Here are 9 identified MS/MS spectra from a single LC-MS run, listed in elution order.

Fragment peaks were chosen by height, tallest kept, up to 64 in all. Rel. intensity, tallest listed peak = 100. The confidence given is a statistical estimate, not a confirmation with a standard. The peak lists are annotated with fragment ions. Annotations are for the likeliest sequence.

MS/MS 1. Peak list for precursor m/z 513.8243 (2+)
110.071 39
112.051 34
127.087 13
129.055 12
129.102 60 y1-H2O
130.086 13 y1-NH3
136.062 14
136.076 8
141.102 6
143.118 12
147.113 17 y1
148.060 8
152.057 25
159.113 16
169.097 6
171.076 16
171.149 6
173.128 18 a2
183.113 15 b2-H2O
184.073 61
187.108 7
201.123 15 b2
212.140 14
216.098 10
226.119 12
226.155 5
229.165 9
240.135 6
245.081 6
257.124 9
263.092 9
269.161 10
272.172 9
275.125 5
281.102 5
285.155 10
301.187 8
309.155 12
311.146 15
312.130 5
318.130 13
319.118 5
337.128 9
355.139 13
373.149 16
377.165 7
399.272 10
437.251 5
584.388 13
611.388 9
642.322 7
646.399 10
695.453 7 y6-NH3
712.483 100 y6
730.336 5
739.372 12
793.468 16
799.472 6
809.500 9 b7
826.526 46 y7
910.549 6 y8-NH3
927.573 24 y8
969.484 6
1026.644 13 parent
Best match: VTNPKRIAK
Confidence: 99%
Precursor error: -0.5 ppm
Source protein: Alpha-enolase (ENO1, P06733)
Position in protein: 322-330

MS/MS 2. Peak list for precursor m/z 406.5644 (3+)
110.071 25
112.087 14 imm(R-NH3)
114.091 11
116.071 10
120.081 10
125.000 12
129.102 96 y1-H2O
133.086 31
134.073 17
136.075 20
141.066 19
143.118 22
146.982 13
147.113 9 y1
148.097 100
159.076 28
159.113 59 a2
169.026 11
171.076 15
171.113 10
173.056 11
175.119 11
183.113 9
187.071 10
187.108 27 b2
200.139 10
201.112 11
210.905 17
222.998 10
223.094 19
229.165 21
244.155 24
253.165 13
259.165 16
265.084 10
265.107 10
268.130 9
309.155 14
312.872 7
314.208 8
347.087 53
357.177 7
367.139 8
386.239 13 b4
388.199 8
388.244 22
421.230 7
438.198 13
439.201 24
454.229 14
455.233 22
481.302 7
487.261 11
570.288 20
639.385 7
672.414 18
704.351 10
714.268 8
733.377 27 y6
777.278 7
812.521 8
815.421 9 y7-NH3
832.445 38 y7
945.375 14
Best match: SVAKVNARMNK
Confidence: 90%
Precursor error: +0.3 ppm
Source protein: Sciellin (SCEL, O95171)
Position in protein: 332-342

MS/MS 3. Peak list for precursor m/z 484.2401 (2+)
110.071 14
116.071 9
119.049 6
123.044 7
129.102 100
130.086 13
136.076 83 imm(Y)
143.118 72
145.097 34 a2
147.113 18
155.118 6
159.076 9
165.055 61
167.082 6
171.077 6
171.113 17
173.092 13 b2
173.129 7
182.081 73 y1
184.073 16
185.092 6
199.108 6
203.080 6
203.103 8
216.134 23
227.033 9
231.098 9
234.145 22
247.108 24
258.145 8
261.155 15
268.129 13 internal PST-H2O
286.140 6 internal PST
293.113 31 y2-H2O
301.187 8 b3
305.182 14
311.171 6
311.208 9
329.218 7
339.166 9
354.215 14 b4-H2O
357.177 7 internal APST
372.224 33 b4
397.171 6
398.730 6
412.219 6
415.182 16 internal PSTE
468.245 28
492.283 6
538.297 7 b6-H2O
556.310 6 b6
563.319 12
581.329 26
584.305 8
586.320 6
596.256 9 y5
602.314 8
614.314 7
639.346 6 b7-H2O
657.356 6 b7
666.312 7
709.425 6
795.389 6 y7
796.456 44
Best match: TAKAPSTEY
Confidence: 99%
Precursor error: -0.2 ppm
Source protein: Polypeptide N-acetylgalactosaminyltransferase 5 (GALNT5, Q7Z7M9)
Position in protein: 397-405
Probable co-eluting peptide: AVSKLYASK [z=2] - 147.113 y1, 171.113 b2, 234.145 y2, 258.145 b3, 305.182 y3, 468.245 y4, 581.329 y5, 709.425 y6, 796.456 y7

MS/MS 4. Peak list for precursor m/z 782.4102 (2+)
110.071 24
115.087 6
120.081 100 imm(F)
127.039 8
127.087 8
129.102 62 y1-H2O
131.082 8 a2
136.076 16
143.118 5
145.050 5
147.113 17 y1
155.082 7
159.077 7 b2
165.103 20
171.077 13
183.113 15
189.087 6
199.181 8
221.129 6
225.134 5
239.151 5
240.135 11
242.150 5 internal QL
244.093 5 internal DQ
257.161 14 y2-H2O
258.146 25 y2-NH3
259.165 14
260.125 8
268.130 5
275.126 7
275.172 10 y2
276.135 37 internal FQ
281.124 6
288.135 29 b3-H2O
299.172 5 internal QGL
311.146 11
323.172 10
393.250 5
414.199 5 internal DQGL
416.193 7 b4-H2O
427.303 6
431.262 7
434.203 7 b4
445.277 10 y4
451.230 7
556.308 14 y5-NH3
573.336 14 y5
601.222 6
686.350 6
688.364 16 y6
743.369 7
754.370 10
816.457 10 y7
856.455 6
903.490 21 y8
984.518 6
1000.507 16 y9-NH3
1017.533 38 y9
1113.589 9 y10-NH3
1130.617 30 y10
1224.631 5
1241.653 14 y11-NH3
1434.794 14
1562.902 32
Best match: GTFQLNSKDQGLQK
Confidence: 99%
Precursor error: +0.4 ppm
Source protein: Intermembrane lipid transfer protein VPS13C (VPS13C, Q709C8)
Position in protein: 719-732

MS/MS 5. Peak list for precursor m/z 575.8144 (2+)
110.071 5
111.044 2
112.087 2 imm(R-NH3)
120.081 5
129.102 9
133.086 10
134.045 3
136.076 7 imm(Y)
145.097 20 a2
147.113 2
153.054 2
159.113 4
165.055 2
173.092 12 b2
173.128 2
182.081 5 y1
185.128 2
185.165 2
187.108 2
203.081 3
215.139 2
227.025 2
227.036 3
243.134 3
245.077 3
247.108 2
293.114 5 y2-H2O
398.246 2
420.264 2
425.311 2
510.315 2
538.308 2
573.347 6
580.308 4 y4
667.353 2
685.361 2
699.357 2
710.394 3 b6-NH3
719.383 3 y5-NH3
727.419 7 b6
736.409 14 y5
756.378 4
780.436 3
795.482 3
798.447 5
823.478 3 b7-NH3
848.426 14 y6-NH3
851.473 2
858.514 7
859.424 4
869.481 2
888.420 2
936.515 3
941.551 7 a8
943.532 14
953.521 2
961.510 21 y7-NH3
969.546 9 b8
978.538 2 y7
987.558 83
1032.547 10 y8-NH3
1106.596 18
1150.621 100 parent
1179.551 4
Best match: TALERRIEY
Confidence: 99%
Precursor error: +0.0 ppm
Source protein: Protein BRICK1 (BRK1, Q8WUW1)
Position in protein: 55-63

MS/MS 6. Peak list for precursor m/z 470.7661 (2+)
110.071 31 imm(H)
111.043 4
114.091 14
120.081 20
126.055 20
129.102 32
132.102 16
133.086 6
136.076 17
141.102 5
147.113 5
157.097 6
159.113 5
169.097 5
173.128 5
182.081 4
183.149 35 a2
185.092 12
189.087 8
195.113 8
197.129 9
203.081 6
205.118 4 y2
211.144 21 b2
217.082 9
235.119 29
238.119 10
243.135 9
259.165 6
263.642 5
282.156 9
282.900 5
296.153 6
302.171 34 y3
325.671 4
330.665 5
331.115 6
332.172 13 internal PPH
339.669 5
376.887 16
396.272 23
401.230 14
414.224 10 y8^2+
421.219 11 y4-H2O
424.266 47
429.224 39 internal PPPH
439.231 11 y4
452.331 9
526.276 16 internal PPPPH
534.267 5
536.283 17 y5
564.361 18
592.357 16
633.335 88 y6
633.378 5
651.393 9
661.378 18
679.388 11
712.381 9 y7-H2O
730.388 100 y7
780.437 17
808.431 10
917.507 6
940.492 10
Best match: LPPPPHPSV
Confidence: 99%
Precursor error: -0.2 ppm
Source protein: Bromodomain-containing protein 4 (BRD4, O60885)
Position in protein: 958-966

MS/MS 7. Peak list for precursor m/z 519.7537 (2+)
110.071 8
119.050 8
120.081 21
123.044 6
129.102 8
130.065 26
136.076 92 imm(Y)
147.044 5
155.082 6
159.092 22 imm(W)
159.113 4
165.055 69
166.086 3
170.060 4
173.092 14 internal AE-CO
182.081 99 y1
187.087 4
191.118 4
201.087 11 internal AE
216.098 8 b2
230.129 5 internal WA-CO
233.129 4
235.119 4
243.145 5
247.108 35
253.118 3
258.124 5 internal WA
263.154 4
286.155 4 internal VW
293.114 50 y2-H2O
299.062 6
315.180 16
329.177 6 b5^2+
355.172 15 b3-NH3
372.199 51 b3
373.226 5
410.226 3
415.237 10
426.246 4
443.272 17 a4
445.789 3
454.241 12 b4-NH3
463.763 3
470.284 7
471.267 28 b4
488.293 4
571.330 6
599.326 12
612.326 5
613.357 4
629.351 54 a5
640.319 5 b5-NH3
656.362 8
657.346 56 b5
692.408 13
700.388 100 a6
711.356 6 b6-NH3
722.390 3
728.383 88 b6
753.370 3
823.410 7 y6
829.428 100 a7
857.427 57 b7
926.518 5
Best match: SQRVWAEY
Confidence: 99%
Precursor error: -0.2 ppm
Source protein: Pre-mRNA-processing-splicing factor 8 (PRPF8, Q6P2Q9)
Position in protein: 1382-1389

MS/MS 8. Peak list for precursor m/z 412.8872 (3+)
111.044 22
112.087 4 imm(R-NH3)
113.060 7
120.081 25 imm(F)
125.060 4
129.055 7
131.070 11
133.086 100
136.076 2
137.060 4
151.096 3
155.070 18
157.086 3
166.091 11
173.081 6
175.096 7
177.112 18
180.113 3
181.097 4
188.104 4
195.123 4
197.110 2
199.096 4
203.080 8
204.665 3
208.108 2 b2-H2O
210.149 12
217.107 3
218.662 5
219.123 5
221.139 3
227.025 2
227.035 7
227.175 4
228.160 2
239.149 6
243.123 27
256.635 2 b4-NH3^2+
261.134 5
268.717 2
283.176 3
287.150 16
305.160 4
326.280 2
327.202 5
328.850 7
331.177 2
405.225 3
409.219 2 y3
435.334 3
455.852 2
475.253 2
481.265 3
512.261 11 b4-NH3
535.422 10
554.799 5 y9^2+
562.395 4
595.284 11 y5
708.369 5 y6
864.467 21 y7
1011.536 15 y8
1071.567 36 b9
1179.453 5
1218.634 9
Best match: QPFRLGERSF
Confidence: 99%
Precursor error: -1.1 ppm
Source protein: DNA polymerase delta subunit 2 (POLD2, P49005)
Position in protein: 37-46

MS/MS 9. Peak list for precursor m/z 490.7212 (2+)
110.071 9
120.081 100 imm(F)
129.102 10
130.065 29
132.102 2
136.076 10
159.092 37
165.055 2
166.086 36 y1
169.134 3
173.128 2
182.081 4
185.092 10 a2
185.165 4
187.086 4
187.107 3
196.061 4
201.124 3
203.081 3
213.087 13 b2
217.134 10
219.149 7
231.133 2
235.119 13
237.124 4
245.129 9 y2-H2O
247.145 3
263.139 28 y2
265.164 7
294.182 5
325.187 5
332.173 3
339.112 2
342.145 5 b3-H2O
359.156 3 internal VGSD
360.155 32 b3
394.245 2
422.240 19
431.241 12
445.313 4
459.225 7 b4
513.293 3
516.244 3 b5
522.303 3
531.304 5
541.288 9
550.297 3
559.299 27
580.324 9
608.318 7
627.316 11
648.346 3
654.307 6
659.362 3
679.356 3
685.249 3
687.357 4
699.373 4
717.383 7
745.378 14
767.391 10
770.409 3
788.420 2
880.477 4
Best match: DPFVGSDPF
Confidence: 99%
Precursor error: -0.9 ppm
Source protein: Epidermal growth factor receptor substrate 15 (EPS15, P42566)
Position in protein: 623-631

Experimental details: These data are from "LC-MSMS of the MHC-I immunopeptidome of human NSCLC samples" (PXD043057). The sample was taken from Homo sapiens. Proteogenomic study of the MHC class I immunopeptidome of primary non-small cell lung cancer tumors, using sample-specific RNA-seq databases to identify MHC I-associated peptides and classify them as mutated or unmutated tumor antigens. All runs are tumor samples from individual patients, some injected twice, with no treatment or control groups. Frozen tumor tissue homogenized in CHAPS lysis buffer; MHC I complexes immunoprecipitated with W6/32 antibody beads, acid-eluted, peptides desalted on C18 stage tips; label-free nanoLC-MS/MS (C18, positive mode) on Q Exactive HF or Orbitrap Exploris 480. The sample: material: lung tumor tissue; clinical group: non-small cell lung carcinoma; extract: MHC class I immunoprecipitation (W6/32), eluted peptides. A protease was not used on the sample before the peptides were measured.